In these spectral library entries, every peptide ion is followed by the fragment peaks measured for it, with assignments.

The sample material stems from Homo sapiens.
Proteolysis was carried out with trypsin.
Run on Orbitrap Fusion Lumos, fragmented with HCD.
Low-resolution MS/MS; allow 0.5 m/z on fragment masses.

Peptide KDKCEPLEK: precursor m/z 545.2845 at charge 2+
129.11 82 y1-H2O
130.10 19
147.14 37 y1
175.08 20
226.18 14 b2-H2O
227.20 8
244.12 19 b2
258.20 26 y2-H2O
261.03 8
276.21 21 y2
285.13 13
372.21 7
393.76 9
399.16 10
407.77 8 b7 2+
415.34 9
416.37 13
423.64 16
427.95 10
444.25 9
446.79 10
450.08 12
452.01 7
457.26 8 b4-H2O
461.96 8
463.81 9
466.96 8
468.24 7 y4-H2O
472.23 21 b8 2+ or y8-H2O 2+
473.28 8
475.48 7 b4
478.11 7
479.49 7
481.43 22 y8 2+
486.37 45 y4
487.37 15 y4 isotope
488.15 8
496.95 8
501.32 7
504.80 8
505.92 15
506.87 7
510.22 11
513.28 9
514.49 12
518.40 9
526.62 10
527.40 25
528.26 25
536.15 32 prec-H2O 2+
537.04 100
538.11 7
604.18 14 b5
605.22 8 b5 isotope
718.40 28 y6
719.39 11 y6 isotope
814.49 19 b7
815.55 13 b7 isotope
846.53 38 y7
847.42 24 y7 isotope
943.49 30 b8
944.46 18
961.49 72 y8
962.46 40 y8 isotope
How sure: very strong, 99%